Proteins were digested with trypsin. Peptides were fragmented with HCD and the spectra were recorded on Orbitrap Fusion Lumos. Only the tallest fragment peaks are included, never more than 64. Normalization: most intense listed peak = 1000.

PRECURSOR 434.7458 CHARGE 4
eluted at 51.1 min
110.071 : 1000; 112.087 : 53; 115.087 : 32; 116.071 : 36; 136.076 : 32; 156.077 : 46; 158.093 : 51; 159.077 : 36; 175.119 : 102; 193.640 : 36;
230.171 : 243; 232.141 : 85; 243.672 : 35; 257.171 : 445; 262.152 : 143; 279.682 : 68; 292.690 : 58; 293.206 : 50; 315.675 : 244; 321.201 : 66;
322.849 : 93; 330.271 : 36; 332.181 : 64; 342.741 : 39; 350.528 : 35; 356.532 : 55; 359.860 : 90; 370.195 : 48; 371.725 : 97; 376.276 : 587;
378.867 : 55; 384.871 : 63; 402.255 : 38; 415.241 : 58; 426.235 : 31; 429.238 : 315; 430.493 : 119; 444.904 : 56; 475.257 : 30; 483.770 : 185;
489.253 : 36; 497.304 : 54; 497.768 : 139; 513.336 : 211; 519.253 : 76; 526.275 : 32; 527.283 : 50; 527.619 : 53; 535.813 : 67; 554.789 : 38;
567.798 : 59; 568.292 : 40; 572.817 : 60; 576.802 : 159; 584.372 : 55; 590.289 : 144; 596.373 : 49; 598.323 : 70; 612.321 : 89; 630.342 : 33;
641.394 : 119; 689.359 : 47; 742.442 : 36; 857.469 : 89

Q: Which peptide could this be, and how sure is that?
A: (tmt)-REDLNHTGAHK(tmt), probability 99%

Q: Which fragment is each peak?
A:
110.071,imm(H)
112.087,imm(R-NH3)
159.077,internal-TG
193.640,b1++
230.171,cleaved tag
257.171,y2++
292.690,y3++
315.675,b3++
321.201,y4++
332.181,b6+++
371.725,y5++
376.276,y1
384.871,b8+++
429.238,b5++
430.493,prec-NH3++++
489.253,b6-NH3++
497.304,b2-H2O
497.768,b6++
513.336,y2
567.798,b8-H2O++
568.292,b8-NH3++
576.802,b8++
584.372,y3
612.321,b9++
630.342,b3
641.394,y4
742.442,y5
857.469,b5

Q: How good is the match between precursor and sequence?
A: Calculated m/z 434.7456 implies an error of +0.6 ppm.

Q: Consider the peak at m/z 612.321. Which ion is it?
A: The ion b9++ gives the peak at m/z 612.321; it corresponds to the first 9 residues (REDLNHTGA), charge 2+.

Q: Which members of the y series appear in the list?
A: y1, y2, y3, y4 and y5.

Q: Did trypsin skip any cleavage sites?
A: The peptide has 1, after R1.